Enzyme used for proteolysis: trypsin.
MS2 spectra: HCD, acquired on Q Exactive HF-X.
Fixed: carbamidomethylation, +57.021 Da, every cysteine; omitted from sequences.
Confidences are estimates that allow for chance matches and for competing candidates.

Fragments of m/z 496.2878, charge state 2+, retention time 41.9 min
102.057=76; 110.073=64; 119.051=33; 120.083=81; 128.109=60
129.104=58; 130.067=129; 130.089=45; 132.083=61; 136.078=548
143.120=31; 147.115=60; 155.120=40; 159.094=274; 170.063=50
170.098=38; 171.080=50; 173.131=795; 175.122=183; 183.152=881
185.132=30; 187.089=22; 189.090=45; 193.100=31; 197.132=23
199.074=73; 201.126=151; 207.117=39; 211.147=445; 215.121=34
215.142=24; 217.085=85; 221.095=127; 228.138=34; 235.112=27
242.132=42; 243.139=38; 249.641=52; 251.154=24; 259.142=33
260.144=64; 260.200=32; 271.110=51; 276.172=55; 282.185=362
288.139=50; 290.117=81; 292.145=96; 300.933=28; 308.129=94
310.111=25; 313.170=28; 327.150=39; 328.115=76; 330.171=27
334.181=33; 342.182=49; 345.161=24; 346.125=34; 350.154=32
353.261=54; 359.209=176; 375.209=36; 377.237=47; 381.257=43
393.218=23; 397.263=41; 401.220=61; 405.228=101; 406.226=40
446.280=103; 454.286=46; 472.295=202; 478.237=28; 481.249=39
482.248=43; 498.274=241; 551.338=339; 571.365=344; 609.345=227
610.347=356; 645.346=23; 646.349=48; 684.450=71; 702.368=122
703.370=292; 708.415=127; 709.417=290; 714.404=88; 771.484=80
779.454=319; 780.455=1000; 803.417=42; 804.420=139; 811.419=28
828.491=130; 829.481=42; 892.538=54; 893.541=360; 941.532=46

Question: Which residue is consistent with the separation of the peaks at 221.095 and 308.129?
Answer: The gap comes to 87.034. The residue that fits is serine (S), residue mass 87.032.

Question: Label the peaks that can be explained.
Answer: 136.078 Y immonium; 175.122 y1; 193.100 a2; 221.095 b2; 228.138 y4-NH3^2; 290.117 b3-H2O; 308.129 b3; 342.182 y3-NH3; 359.209 y3; 377.237 y7-H2O^2; 454.286 y4-H2O; 472.295 y4; 571.365 y5; 684.450 y6; 771.484 y7

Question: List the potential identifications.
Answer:
1. YGSIVLPSR: 99%
Apparently also in the isolation window: WTGFPPER/2 at m/z 495.25, with 288.139 b2; 345.161 b3; 401.220 y3; 498.274 y4; 645.346 y5; 702.368 y6; 803.417 y7